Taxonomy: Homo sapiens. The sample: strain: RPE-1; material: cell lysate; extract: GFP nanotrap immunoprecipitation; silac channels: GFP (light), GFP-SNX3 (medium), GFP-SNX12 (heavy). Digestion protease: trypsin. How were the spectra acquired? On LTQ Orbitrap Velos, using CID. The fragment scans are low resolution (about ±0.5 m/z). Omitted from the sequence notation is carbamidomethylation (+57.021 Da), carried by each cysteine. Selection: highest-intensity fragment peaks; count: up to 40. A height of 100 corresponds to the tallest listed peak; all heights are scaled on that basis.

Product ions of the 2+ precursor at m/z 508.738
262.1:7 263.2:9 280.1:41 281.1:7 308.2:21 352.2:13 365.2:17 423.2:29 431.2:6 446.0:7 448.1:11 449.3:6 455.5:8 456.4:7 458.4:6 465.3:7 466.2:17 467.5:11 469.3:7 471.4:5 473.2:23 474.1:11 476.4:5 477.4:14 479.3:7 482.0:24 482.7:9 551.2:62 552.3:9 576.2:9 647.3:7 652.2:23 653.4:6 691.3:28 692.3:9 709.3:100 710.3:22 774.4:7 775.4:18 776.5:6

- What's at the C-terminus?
  R, that is, arginine.

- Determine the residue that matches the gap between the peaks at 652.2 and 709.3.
  It works out to 57.1, which fits glycine (G) (residue mass 57.0).

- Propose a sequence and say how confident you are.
  1. CFGTGAAGNR[Label:13C(6)]: very strong

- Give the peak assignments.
  709.3 (y8), 551.2 (y6), 280.1 (a2), 423.2 (y4), 691.3 (y8-H2O), 652.2 (y7), 710.3 (y8 13C), 308.2 (b2), 466.2 (b4), 365.2 (b3), 352.2 (y3), 448.1 (b4-H2O), 692.3 (y8-H2O 13C), 576.2 (b6-H2O), 552.3 (y6 13C), 647.3 (b7-H2O), 653.4 (y7 13C), 476.4 (y5-H2O)

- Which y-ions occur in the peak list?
  y3, y4, y6, y7 and y8.